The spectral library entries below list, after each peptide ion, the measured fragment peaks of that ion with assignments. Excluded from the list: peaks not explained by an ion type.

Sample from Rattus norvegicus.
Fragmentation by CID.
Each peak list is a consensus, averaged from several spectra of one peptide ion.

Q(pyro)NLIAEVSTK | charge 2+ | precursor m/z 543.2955
86.100(100%) (imm L/I);
185.133(2%) (internal-IA);
248.167(6%) (y2);
249.167(2%) (y2 iso1);
311.167(16%) (a3);
318.167(2%) (y3-NH3);
335.200(12%) (y3);
339.167(32%) (b3);
424.267(12%) (a4);
434.267(10%) (y4);
452.267(16%) (b4);
523.300(5%) (b5);
563.300(15%) (y5);
616.333(2%) (y6-H2O);
634.333(60%) (y6);
652.333(2%) (b6);
747.433(14%) (y7)
Match confidence: 99%

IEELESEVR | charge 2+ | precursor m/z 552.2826
215.133(44%) (a2);
243.133(42%) (b2);
490.267(37%) (y4);
619.300(46%) (y5);
732.400(46%) (y6);
843.400(19%) (y7-H2O);
861.433(100%) (y7);
990.467(33%) (y8)
Match confidence: 99%

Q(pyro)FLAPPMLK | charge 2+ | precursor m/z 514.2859
229.100(12%) (internal-PM);
259.100(5%) (b2);
260.200(11%) (y2);
344.200(10%) (a3);
372.200(34%) (b3);
391.233(7%) (y3);
443.233(21%) (b4);
488.300(21%) (y4);
585.333(100%) (y5);
656.400(12%) (y6)
Match confidence: 99%